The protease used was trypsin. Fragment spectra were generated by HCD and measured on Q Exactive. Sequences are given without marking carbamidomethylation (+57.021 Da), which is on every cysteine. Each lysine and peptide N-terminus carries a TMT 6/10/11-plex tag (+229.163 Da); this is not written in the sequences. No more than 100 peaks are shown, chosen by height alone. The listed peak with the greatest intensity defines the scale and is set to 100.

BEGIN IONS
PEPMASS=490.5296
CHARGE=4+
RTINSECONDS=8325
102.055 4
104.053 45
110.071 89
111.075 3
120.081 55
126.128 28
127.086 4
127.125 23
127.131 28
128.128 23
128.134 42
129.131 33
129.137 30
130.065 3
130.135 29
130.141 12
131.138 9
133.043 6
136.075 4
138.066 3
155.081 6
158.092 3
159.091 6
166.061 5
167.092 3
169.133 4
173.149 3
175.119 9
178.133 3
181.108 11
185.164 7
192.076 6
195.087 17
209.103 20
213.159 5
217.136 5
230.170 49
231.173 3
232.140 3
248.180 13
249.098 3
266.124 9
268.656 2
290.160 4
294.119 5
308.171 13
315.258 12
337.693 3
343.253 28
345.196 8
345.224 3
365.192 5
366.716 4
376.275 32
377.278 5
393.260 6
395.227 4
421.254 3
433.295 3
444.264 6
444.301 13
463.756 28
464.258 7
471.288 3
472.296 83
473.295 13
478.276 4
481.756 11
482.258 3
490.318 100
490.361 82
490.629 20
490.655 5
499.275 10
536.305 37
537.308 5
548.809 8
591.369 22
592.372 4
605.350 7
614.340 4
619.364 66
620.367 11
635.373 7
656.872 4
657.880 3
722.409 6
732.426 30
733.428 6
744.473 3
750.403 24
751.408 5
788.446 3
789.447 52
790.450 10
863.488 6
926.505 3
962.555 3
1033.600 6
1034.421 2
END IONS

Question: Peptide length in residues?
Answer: 13 residues.

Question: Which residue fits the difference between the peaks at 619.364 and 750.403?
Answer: Difference 131.039, in line with methionine (M) (residue mass 131.040).

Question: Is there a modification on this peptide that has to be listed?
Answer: No, none to report.

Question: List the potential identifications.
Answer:
1. LEFMLVAHGPVCK | 0.99

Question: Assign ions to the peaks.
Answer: y(1) = 376.275, y(2) = 536.305, y(2)^2 = 268.656, y(3) = 635.373, y(4) = 732.426, y(4)^2 = 366.716, y(5) = 789.447, y(5)^2 = 395.227, y(6) = 926.505, y(6)^2 = 463.756, y(7)^2 = 499.275, y(8)^2 = 548.809, y(9)^2 = 605.350, b(1) = 343.253, b(2) = 472.296, b(3) = 619.364, b(4) = 750.403, b(5) = 863.488, b(6) = 962.555, b(7) = 1033.600, b(9)^2 = 614.340, a(1) = 315.258, a(2) = 444.301, a(3) = 591.369, a(4) = 722.409, int. GP-CO = 127.086, int. GP = 155.081, int. HG-CO = 167.092, int. AH-CO = 181.108, int. LV-CO = 185.164, int. HG = 195.087, int. AH = 209.103, int. LV = 213.159, int. AHG = 266.124, int. VAH = 308.171, int. VAHG = 365.192, int. LVAH = 421.254, immonium E = 102.055, immonium M = 104.053, immonium H = 110.071, immonium F = 120.081, immonium C(cam) = 133.043, whole tag = 230.170, reporter ion = 126.128, reporter ion = 127.125, reporter ion = 127.131, reporter ion = 128.128, reporter ion = 128.134, reporter ion = 129.131, reporter ion = 129.137, reporter ion = 130.135, reporter ion = 130.141, reporter ion = 131.138, immonium H+i = 111.075, whole tag+i = 231.173, y(1)+i = 377.278, y(6)^2+i = 464.258, b(2)+i = 473.295, y(2)+i = 537.308, a(3)+i = 592.372, b(3)+i = 620.367, y(4)+i = 733.428, b(4)+i = 751.408, y(5)+i = 790.450

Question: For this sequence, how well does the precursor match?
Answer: With a calculated m/z of 490.5295, the error comes to +0.3 ppm.

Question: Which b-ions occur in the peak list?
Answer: b1, b2, b3, b4, b5, b6, b7 and b9.

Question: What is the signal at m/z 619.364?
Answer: The annotation at m/z 619.364 is b(3), which stands for the first 3 residues (LEF), charge 1+.